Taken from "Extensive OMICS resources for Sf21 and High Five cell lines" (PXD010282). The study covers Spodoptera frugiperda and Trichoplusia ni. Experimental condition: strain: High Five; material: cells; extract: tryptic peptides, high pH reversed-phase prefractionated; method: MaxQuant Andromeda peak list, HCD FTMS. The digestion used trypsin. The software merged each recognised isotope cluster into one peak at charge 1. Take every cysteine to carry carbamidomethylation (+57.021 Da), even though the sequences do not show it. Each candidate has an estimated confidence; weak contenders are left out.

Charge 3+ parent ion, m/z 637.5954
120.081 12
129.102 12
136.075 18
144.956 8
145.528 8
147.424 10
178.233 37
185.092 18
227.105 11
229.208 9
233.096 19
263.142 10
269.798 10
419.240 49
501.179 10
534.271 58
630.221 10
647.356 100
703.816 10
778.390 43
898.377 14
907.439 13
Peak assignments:
imm F 120.08
int PE 227.11
a2 233.10
y3 419.24
int PECN 501.18
y4 534.27
int PECNE 630.22
y5 647.36
y6 778.39
y7 907.44
Best hit: EMPECNENEMLDFPR
Estimated probability: 90%
Mods: only the fixed ones
Chemical formula: C78H119N21O29S3
Share of listed intensity explained: 67%
Backbone bonds with an ion: 5 of 14
Observed mass: 1909.764 Da